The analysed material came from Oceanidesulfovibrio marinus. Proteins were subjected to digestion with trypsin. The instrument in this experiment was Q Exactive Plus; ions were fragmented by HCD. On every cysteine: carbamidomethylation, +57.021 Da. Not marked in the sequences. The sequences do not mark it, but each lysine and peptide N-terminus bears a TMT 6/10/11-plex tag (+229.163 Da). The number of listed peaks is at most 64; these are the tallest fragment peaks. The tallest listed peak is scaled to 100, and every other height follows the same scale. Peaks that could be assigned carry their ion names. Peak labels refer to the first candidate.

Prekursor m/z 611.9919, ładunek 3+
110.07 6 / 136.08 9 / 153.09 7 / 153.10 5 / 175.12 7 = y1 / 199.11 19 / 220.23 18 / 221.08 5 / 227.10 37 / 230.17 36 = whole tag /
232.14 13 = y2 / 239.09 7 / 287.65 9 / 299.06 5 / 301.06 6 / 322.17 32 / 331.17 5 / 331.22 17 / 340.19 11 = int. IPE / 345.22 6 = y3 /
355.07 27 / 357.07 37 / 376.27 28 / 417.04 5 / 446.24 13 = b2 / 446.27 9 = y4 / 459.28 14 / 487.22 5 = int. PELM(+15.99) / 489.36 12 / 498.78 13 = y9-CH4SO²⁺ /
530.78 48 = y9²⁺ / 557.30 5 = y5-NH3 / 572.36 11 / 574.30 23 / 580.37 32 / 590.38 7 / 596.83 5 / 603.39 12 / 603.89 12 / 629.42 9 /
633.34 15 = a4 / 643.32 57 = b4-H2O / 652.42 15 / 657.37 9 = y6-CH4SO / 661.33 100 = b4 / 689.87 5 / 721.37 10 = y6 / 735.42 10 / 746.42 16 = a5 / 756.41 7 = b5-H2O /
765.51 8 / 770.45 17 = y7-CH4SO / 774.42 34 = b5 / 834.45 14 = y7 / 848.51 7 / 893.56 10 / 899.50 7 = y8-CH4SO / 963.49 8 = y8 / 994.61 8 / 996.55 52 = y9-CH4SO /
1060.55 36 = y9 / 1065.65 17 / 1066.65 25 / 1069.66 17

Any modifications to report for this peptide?
Yes. Modification entry: oxidation on M9.

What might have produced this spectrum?
SEQSIPELM(+15.99)QTIGR (99%)

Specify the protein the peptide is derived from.
Gamma-glutamyl phosphate reductase (proA, A0ABX6NCR7), residues 2 to 15.